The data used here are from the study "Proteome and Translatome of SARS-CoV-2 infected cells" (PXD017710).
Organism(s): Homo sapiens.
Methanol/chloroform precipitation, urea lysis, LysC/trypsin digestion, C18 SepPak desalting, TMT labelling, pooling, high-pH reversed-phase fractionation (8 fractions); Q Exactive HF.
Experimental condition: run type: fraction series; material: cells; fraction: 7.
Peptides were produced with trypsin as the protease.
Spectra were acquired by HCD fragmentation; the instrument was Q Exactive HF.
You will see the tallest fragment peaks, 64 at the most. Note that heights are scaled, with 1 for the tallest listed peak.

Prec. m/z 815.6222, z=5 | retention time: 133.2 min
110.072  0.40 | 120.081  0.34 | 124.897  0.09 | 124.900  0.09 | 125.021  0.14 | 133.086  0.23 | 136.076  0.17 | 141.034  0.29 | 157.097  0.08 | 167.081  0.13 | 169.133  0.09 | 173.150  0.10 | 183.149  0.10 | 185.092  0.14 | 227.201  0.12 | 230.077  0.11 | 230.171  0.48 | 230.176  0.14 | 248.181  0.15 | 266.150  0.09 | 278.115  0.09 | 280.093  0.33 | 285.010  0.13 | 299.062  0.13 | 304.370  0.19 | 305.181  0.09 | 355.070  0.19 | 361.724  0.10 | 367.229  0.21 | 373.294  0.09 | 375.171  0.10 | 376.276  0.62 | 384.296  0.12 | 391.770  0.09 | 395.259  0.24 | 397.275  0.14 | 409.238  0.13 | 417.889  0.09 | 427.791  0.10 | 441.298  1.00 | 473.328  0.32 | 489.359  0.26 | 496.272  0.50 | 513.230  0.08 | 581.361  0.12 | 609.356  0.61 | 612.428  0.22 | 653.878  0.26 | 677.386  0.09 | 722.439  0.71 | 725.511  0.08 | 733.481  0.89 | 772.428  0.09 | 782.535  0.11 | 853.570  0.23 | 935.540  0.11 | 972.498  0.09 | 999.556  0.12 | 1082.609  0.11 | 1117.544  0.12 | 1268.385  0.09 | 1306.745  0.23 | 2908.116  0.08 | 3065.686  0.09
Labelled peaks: 376.276 (y1 +K(tmt)) | 489.359 (y2 +L) | 733.481 (y4 +PF) | 935.540 (y6 +SD) | 1082.609 (y7 +F) | 367.229 (b1 +(tmt)-H) | 496.272 (b2 +E) | 609.356 (b3 +L) | 305.181 (b3++) | 722.439 (b4 +L) | 361.724 (b4++) | 581.361 (a3) | 513.230 (int PSVND) | 110.072 (immonium H) | 120.081 (immonium F) | 136.076 (immonium Y) | 230.171 (cleaved tag)
Match: (tmt)-HELLPSVNDITAVGPAHFYATNDHYFSDPFLK(tmt)
How sure: fairly high, 90%
PTMs: a TMT 6/10/11-plex tag on the N-terminus and a TMT 6/10/11-plex tag on K32
Chemical formula: C184[13C]8H279N43[15N]2O53
Error: +0.4 ppm
Intensity explained: 44%
Protein match: Serum paraoxonase/arylesterase 2 (PON2, Q15165)
Residues: 160-191
Protein's organism: Homo sapiens